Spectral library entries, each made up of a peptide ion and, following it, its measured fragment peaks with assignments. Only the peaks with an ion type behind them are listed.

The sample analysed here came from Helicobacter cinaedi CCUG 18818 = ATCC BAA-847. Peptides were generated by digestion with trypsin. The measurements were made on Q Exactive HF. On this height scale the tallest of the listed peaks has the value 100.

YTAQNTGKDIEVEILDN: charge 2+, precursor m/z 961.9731
[133.061,74] = y1;[136.076,46] = imm(Y);[199.181,13] = IL-CO internal;[201.124,34] = DI-CO internal;[215.140,25] = IE-CO internal;[227.176,18] = IL internal;
[229.118,100] = DI internal;[230.077,14] = y2-H2O;[231.061,24] = y2-NH3;[237.123,41] = a2;[243.134,31] = IE internal;[247.107,24] = b2-H2O;
[248.088,74] = y2;[265.117,42] = b2;[318.146,18] = b3-H2O;[342.202,32] = IEV internal;[343.160,17] = y3-H2O;[344.149,12] = y3-NH3;
[358.161,21] = DIE internal;[361.173,43] = y3;[464.212,19] = b4;[471.246,22] = IEVE internal;[474.262,31] = y4;[490.226,12] = b9++;
[578.257,13] = b5;[586.268,13] = y5-NH3;[602.774,18] = b11-NH3++;[611.287,43] = b11++;[652.313,23] = b12-NH3++;[660.826,27] = b12++;
[679.302,12] = b6;[716.336,21] = b13-H2O++;[725.349,16] = b13++;[864.416,12] = b8;[979.440,37] = b9;[1092.525,47] = b10;
[1204.550,16] = b11-NH3;[1221.584,59] = b11;[1320.624,24] = b12;[1449.690,57] = b13;[1562.763,14] = b14
Match confidence: very high, 99%

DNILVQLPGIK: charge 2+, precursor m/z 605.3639
[101.071,2] = imm(Q);[129.102,4] = y1-H2O;[130.087,3] = y1-NH3;[147.113,5] = y1;[155.081,6] = PG internal;[185.165,3] = LV-CO internal;
[199.180,4] = IL-CO internal;[202.082,13] = a2;[212.066,12] = b2-H2O;[213.051,11] = b2-NH3;[213.159,2] = LV internal;[214.156,2] = QL-CO internal;
[227.176,2] = IL internal;[228.134,8] = NI internal;[230.077,100] = b2;[242.151,2] = QL internal;[260.197,3] = y2;[268.165,8] = LPG internal;
[315.167,9] = a3;[317.218,6] = y3;[325.149,2] = b3-H2O;[326.135,3] = b3-NH3;[341.218,14] = NIL internal;[343.161,33] = b3;
[381.250,2] = LPGI internal;[396.259,3] = y4-H2O;[414.271,85] = y4;[439.217,2] = b4-NH3;[454.303,3] = ILVQ internal;[456.246,5] = b4;
[527.357,13] = y5;[638.390,8] = y6-NH3;[655.413,16] = y6;[754.482,33] = y7;[867.566,35] = y8;[980.655,5] = y9
Match confidence: very high, 99%

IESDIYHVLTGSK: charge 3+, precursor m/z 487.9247
[102.056,6] = imm(E);[110.072,14] = imm(H);[129.103,26] = y1-H2O;[130.086,10] = y1-NH3;[136.076,11] = imm(Y);[147.113,19] = y1;
[215.139,41] = a2;[234.145,5] = y2;[243.134,100] = b2;[291.166,7] = y3;[314.100,9] = ESD-H2O internal;[316.152,7] = SDI internal;
[332.109,8] = ESD internal;[371.218,17] = y7++;[392.214,11] = y4;[452.748,8] = y8++;[505.297,17] = y5;[604.367,20] = y6;
[610.321,8] = y11++;[665.839,5] = y12-H2O++;[674.832,5] = y12++;[741.428,28] = y7;[904.496,23] = y8
Match confidence: very high, 99%

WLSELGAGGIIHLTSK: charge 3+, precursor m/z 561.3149
[102.055,7] = imm(E);[110.072,11] = imm(H);[129.066,7] = GA internal;[129.102,12] = y1-H2O;[130.087,8] = y1-NH3;[143.118,7] = LG-CO internal;
[147.113,13] = y1;[159.091,79] = imm(W);[171.077,8] = TS-H2O internal;[171.113,11] = LG internal;[189.087,30] = TS internal;[201.122,6] = LS internal;
[215.139,13] = LT internal;[217.082,65] = SE internal;[234.144,17] = y2;[243.108,7] = GAGG internal;[251.150,21] = IH internal;[272.176,100] = a2;
[300.171,15] = b2;[312.156,19] = LSE-H2O internal;[330.166,12] = LSE internal;[335.192,27] = y3;[364.235,8] = IIH internal;[448.277,20] = y4;
[463.277,16] = y9++;[498.796,8] = y10++;[527.306,11] = y11++;[527.806,11] = y11++ M+1;[567.323,8] = y5-H2O;[583.850,14] = y12++;
[585.333,52] = y5;[698.419,38] = y6;[868.514,15] = y8;[907.532,9] = y9-H2O;[925.545,53] = y9;[996.580,17] = y10;
[1053.607,58] = y11;[1166.689,14] = y12
Match confidence: very high, 99%

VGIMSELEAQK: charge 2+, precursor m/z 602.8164
[104.053,11] = imm(M);[129.102,38] = a2;[130.087,8] = y1-NH3;[143.118,12] = GI-CO internal;[147.113,19] = y1;[157.096,15] = b2;
[171.113,9] = GI internal;[200.103,6] = AQ internal;[217.081,10] = SE internal;[243.134,10] = EL internal;[257.162,10] = y2-H2O;[258.145,19] = y2-NH3;
[270.181,31] = b3;[275.171,13] = y2;[314.171,7] = LEA internal;[330.113,7] = MSE-H2O internal;[330.167,8] = SEL internal;[346.209,38] = y3;
[348.123,8] = MSE internal;[457.242,6] = y4-H2O;[459.211,8] = SELE internal;[461.204,6] = IMSE internal;[475.253,22] = y4;[588.336,25] = y5;
[717.372,18] = y6;[804.410,100] = y7;[917.435,7] = y8-H2O;[918.427,7] = y8-NH3;[935.450,87] = y8;[1105.561,32] = y10
Match confidence: very high, 99%